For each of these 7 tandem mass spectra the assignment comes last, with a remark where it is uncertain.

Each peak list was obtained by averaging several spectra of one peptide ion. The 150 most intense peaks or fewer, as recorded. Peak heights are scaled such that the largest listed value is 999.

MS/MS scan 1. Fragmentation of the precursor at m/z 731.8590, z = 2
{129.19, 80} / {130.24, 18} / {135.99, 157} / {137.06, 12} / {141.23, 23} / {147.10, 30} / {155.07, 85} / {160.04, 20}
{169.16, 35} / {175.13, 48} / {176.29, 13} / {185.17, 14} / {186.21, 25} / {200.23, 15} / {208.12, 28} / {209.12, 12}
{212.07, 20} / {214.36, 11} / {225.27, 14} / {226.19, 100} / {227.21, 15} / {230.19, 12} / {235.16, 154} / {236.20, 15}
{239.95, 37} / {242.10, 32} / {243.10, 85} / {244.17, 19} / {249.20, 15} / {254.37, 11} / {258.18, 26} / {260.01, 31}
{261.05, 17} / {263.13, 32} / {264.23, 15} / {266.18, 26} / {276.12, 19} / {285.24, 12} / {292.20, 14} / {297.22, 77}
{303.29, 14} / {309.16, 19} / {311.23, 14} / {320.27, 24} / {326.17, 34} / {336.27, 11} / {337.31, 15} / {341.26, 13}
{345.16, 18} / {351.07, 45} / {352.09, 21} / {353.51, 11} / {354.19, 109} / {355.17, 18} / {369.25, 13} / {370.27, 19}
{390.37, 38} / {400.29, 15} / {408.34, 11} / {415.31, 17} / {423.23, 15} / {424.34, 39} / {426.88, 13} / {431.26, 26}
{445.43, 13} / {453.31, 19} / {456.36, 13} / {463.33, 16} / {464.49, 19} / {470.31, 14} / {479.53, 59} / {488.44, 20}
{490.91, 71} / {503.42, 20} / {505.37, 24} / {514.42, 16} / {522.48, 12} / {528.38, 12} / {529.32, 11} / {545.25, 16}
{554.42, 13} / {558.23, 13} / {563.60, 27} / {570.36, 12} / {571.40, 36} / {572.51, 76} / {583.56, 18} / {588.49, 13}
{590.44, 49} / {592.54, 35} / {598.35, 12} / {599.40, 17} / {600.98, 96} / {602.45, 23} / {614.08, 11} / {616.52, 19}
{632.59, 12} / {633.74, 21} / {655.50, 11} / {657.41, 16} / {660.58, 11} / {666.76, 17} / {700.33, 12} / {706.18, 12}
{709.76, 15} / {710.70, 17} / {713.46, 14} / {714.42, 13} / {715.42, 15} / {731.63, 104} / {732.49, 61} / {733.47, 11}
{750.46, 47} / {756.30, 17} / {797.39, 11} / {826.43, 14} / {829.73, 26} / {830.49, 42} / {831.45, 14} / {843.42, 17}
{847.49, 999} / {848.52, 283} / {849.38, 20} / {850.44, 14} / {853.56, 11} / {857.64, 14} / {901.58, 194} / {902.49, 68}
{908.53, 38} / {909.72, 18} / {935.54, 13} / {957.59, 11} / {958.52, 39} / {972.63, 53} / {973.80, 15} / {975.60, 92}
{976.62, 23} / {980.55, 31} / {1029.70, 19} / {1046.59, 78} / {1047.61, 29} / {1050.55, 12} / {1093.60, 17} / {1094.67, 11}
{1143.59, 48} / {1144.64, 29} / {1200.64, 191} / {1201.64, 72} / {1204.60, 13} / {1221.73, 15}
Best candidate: YVGPAQPC[Carbamidomethyl]SLSQR, probability 99%
Bond coverage: 10 of 12
Matched peaks: 175.13: y1 | 235.16: a2 | 263.13: b2 | 320.27: b3 | 390.37: y3 | 424.34: y7^2+ | 503.42: y4 | 590.44: y5 | 600.98: y11^2+ | 750.46: y6 | 830.49: y7-NH3 | 831.45: y7-NH3 M+1 | 847.49: y7 | 848.52: y7 M+1 | 958.52: y8-NH3 | 975.60: y8 | 976.62: y8 M+1 | 1046.59: y9 | 1047.61: y9 M+1 | 1200.64: y11 | 1201.64: y11 M+1

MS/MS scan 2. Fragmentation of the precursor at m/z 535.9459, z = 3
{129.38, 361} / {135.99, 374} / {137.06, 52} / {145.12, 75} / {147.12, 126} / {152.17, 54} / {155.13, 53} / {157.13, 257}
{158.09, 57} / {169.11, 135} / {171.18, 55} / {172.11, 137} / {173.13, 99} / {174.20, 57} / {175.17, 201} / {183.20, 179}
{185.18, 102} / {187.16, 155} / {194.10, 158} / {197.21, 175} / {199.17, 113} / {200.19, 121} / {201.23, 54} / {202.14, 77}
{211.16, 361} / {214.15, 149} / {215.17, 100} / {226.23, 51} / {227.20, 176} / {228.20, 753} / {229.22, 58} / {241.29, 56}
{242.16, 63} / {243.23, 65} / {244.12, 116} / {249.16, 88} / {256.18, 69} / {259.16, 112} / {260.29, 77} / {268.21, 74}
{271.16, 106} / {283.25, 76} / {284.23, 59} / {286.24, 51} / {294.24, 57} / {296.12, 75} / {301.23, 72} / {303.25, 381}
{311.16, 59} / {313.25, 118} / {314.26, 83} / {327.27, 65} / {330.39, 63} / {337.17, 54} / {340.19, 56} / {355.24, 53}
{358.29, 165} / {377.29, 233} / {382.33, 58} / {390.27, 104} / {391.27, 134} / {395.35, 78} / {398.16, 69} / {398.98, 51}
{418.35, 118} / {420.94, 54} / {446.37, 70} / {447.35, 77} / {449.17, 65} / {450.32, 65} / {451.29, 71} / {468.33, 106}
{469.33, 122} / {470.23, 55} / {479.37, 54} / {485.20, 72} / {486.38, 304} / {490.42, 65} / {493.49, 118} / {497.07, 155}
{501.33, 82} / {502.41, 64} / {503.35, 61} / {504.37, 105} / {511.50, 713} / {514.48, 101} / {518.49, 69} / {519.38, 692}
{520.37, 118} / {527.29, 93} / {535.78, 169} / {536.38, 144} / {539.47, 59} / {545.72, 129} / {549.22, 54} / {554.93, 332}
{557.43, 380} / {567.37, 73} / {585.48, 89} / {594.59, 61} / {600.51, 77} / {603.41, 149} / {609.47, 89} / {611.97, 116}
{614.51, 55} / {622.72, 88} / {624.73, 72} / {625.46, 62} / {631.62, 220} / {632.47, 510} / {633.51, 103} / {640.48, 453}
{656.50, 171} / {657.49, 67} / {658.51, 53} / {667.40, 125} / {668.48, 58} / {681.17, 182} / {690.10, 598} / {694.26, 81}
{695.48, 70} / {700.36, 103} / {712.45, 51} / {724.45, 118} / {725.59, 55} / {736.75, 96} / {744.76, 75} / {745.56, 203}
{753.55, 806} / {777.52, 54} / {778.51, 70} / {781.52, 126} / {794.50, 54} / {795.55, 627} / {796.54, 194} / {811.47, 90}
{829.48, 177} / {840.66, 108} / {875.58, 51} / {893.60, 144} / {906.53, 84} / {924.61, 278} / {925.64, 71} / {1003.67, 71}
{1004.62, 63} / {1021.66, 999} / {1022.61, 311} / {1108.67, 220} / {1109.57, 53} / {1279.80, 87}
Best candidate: VQVGNSPEYITDRK, probability 99%
Bond coverage: 12 of 13
Matched peaks: 135.99: Imm-Y | 147.12: y1 | 200.19: a2 | 211.16: b2-NH3 | 228.20: b2 | 286.24: y2-NH3 | 303.25: y2 | 327.27: b3 | 418.35: y3 | 501.33: y4-H2O | 511.50: y8^2+ | 519.38: y4 | 520.37: y4 M+1 | 554.93: y9^2+ | 557.43: a6 | 567.37: b6-H2O | 585.48: b6 | 611.97: y10^2+ | 632.47: y5 | 633.51: y5 M+1 | 640.48: y11^2+ | 690.10: y12^2+ | 777.52: y6-H2O | 778.51: y6-NH3 | 795.55: y6 | 796.54: y6 M+1 | 811.47: b8 | 924.61: y7 | 925.64: y7 M+1 | 1021.66: y8 | 1022.61: y8 M+1 | 1108.67: y9 | 1109.57: y9 M+1 | 1279.80: y11

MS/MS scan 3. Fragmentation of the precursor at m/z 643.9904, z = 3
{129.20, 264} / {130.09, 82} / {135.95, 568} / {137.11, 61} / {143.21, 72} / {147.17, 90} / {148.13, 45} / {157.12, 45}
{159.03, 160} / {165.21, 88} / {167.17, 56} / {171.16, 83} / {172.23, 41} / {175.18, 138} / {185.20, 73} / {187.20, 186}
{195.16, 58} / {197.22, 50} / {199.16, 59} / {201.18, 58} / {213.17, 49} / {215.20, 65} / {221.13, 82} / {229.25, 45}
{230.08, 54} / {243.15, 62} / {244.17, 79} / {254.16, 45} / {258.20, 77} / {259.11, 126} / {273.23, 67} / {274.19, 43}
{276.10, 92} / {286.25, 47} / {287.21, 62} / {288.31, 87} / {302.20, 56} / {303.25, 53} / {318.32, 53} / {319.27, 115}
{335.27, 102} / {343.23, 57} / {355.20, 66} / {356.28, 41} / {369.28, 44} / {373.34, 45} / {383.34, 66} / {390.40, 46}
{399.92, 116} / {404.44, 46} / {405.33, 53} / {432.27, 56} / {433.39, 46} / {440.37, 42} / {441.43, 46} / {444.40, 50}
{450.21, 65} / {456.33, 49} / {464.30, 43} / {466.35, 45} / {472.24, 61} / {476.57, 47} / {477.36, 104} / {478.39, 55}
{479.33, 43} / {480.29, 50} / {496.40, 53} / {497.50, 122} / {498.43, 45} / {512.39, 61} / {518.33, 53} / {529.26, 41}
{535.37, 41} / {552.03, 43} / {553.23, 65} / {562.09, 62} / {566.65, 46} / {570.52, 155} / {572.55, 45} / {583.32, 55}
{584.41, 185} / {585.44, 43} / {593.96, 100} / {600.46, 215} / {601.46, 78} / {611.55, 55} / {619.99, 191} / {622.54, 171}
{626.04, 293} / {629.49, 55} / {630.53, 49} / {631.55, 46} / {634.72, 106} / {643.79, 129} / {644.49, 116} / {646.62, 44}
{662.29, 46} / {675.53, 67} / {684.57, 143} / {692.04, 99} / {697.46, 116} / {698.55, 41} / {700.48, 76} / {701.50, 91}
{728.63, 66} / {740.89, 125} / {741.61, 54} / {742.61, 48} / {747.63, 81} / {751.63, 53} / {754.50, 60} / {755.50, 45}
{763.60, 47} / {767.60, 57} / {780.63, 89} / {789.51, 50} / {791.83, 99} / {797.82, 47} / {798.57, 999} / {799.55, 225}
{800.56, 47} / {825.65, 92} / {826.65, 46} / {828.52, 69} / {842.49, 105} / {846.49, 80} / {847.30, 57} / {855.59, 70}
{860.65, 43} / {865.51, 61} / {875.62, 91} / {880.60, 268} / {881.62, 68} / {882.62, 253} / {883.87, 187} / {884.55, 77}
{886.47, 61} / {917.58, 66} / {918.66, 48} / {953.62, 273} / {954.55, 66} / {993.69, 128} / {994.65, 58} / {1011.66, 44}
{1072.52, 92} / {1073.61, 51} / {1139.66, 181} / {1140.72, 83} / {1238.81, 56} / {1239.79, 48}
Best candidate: YGNDLEVWAGQLSGHRK, probability 99%
Bond coverage: 14 of 16
Matched peaks: 129.20: y1-H2O | 135.95: Imm-Y | 147.17: y1 | 159.03: Imm-W | 221.13: b2 | 335.27: b3 | 432.27: b4-H2O | 440.37: y3 | 450.21: b4 | 477.36: y9^2+ | 497.50: y4 | 498.43: y4 M+1 | 570.52: y10^2+ | 584.41: y5 | 585.44: y5 M+1 | 619.99: y11^2+ | 684.57: y12^2+ | 697.46: y6 | 698.55: y6 M+1 | 740.89: y13^2+ | 798.57: y14^2+ | 825.65: y7 | 826.65: y7 M+1 | 846.49: y15-H2O^2+ | 882.62: y8 | 953.62: y9 | 954.55: y9 M+1 | 1139.66: y10 | 1140.72: y10 M+1 | 1238.81: y11 | 1239.79: y11 M+1

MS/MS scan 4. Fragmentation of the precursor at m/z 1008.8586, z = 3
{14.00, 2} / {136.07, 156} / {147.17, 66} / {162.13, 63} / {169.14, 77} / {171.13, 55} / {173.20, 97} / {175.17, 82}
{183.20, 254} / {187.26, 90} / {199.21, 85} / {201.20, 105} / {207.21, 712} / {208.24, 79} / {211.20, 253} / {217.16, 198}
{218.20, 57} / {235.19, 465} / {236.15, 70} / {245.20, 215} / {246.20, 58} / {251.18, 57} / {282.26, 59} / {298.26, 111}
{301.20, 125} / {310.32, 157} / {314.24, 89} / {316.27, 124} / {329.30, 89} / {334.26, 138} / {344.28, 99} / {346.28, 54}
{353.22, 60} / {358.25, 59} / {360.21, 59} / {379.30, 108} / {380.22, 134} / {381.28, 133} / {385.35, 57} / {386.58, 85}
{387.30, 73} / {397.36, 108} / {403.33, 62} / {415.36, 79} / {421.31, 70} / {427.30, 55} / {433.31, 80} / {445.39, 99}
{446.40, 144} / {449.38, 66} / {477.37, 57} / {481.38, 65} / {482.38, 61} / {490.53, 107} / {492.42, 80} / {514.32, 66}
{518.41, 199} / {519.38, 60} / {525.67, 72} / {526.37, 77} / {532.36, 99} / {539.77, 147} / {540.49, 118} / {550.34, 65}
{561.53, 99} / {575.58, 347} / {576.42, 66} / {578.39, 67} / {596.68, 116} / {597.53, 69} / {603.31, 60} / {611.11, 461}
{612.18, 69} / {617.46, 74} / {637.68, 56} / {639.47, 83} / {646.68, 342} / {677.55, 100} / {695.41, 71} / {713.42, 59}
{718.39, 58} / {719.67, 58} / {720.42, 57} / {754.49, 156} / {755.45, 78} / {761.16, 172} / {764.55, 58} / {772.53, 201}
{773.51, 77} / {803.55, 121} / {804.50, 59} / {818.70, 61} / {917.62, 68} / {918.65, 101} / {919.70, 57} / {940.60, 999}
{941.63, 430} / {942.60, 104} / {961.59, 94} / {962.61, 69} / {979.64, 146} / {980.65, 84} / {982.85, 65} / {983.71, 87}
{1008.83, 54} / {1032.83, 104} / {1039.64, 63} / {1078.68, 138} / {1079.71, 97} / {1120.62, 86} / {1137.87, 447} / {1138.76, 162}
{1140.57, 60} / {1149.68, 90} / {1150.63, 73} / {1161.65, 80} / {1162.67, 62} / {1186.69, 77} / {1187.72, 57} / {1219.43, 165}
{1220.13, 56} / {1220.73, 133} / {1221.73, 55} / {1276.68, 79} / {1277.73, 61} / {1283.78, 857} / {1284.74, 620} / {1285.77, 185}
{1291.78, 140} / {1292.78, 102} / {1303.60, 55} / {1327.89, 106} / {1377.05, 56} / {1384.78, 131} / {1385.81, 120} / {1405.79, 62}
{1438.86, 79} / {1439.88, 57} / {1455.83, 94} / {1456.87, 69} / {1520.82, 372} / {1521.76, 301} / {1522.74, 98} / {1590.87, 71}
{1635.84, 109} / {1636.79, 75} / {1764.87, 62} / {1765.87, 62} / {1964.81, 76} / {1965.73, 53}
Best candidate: VVIHDLSGSAVAAAFMATPFVPAPGGDTVAR, probability 99%
Bond coverage: 21 of 30
Matched peaks: 173.20: y3^2+ | 175.17: y1 | 199.21: b2 | 446.40: y4 | 449.38: b4 | 490.53: b10^2+ | 539.77: b11^2+ | 561.53: y5 | 575.58: b12^2+ | 611.11: b13^2+ | 646.68: b14^2+ | 677.55: b6 | 754.49: y8-H2O | 764.55: b7 | 772.53: y8 | 773.51: y8 M+1 | 803.55: b8-H2O | 804.50: b8-H2O M+1 | 940.60: y10 | 941.63: y10 M+1 | 961.59: b10-H2O | 962.61: b10-H2O M+1 | 979.64: b10 | 980.65: b10 M+1 | 1039.64: y11 | 1078.68: b11 | 1079.71: b11 M+1 | 1149.68: b12 | 1150.63: b12 M+1 | 1186.69: y12 | 1187.72: y12 M+1 | 1220.73: b13 | 1221.73: b13 M+1 | 1283.78: y13 | 1284.74: y13 M+1 | 1291.78: b14 | 1292.78: b14 M+1 | 1384.78: y14 | 1385.81: y14 M+1 | 1438.86: b15 | 1439.88: b15 M+1 | 1455.83: y15 | 1456.87: y15 M+1

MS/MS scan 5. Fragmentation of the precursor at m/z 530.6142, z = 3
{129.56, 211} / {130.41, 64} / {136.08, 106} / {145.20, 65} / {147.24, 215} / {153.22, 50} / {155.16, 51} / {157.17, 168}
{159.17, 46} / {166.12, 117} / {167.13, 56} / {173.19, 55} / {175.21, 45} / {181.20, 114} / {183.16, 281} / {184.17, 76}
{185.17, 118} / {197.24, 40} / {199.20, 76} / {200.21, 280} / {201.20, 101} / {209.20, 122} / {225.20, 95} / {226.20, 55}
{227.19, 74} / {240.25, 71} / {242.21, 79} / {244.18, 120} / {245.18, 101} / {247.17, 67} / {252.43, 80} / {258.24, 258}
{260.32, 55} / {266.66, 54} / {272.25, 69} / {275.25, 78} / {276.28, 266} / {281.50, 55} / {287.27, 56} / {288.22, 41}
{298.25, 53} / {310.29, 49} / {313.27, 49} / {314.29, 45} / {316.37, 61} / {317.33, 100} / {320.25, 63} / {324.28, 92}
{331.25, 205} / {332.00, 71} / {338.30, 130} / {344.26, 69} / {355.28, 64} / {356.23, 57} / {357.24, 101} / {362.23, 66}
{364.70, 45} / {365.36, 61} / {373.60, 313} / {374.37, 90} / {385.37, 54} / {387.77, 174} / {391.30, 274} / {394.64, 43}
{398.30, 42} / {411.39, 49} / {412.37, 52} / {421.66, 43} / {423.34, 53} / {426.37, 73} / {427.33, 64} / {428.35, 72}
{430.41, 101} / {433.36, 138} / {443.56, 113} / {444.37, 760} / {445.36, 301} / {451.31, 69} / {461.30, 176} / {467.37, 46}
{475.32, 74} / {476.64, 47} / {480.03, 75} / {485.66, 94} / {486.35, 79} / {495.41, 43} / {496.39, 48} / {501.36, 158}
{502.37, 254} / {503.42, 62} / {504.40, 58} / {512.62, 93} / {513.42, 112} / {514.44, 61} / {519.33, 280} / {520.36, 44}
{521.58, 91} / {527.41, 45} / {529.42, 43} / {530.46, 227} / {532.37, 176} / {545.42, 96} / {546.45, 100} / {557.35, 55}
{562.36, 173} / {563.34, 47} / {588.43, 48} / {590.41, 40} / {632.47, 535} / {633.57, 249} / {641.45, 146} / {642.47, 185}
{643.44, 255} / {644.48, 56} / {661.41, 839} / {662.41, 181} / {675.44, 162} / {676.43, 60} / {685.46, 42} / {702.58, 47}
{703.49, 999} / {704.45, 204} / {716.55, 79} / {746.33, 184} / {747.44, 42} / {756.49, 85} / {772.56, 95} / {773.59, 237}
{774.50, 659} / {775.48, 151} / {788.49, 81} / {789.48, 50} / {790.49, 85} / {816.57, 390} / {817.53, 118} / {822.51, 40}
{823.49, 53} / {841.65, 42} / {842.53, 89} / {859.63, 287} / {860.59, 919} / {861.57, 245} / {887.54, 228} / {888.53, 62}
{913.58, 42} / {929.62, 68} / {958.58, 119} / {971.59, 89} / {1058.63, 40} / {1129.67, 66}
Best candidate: VSHHAEILALQDEK, probability 99%
Bond coverage: 12 of 13
Matched peaks: 147.24: y1 | 258.24: y2-H2O | 276.28: y2 | 324.28: b3 | 331.25: b6^2+ | 387.77: b7^2+ | 391.30: y3 | 444.37: b8^2+ | 461.30: b4 | 501.36: y4-H2O | 502.37: y4-NH3 | 503.42: y4-NH3 M+1 | 519.33: y4 | 520.36: y4 M+1 | 632.47: y5 | 633.57: y5 M+1 | 643.44: b6-H2O | 644.48: b6-H2O M+1 | 661.41: b6 | 662.41: b6 M+1 | 685.46: y6-H2O | 703.49: y6 | 704.45: y6 M+1 | 746.33: y13^2+ | 756.49: b7-H2O | 774.50: b7 | 775.48: b7 M+1 | 816.57: y7 | 817.53: y7 M+1 | 887.54: b8 | 888.53: b8 M+1 | 929.62: y8 | 958.58: b9 | 1058.63: y9 | 1129.67: y10

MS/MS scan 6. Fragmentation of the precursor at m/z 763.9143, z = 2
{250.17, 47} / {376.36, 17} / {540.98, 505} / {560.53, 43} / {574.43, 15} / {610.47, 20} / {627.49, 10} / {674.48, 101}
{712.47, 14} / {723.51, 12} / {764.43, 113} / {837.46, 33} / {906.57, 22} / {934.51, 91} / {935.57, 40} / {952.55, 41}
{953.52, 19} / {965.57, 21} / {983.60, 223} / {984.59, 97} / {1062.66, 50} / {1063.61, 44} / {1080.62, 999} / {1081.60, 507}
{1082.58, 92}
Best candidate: YLAVPPPDTAQQVK, probability 60%; anything else, probability 40%
Matched peaks: 540.98: y10^2+ | 674.48: y6 | 965.57: y9-H2O | 983.60: y9 | 984.59: y9 M+1 | 1062.66: y10-H2O | 1080.62: y10 | 1081.60: y10 M+1

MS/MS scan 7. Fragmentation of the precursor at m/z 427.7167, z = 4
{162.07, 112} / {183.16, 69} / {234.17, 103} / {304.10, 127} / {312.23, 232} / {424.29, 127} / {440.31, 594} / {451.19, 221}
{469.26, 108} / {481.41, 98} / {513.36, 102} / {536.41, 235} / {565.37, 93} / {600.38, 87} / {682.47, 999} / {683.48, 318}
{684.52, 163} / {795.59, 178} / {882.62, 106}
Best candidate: YAFSGGQDSIELHRK, probability 90%
Bond coverage: 5 of 14
Matched peaks: 440.31: y3 | 451.19: b4-H2O | 469.26: b4 | 536.41: y4-NH3 | 565.37: b6-H2O | 682.47: y5 | 683.48: y5 M+1 | 795.59: y6 | 882.62: y7

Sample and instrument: The specimen is from Zea mays. Fragmentation by HCD. Fragment m/z values are accurate only to about 0.5.